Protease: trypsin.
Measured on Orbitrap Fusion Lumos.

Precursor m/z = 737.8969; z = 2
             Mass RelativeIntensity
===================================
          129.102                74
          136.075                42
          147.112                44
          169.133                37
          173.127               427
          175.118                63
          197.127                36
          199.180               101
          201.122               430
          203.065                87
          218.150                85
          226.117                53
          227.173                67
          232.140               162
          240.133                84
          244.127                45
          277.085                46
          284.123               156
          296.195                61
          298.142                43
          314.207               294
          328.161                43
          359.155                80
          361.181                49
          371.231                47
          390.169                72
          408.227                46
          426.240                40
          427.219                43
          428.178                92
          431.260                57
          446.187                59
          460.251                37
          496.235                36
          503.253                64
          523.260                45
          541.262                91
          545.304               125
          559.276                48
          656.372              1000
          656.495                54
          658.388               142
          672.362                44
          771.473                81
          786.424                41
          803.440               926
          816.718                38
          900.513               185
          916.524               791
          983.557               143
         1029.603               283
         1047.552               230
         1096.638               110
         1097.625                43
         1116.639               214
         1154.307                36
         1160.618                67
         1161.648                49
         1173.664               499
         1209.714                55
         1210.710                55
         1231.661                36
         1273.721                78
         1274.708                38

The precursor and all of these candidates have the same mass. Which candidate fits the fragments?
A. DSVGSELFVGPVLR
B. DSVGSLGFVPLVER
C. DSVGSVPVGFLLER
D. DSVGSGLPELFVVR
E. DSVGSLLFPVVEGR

Answer: E

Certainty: near certain
Peak annotations: 175.118 -> y1 | 232.140 -> y2 | 361.181 -> y3 | 460.251 -> y4 | 656.372 -> y6 | 803.440 -> y7 | 916.524 -> y8 | 1029.603 -> y9 | 1116.639 -> y10 | 1173.664 -> y11 | 203.065 -> b2 | 359.155 -> b4 | 446.187 -> b5 | 559.276 -> b6 | 672.362 -> b7 | 284.123 -> b3-H2O | 428.178 -> b5-H2O | 541.262 -> b6-H2O | 169.133 -> int(PV-CO) | 173.127 -> int(SL-CO) | 197.127 -> int(PV) | 199.180 -> int(LL-CO) | 201.122 -> int(SL) | 226.117 -> int(SVG-H2O) | 227.173 -> int(LL) | 244.127 -> int(SVG) | 296.195 -> int(PVV) | 314.207 -> int(SLL) | 371.231 -> int(GSLL)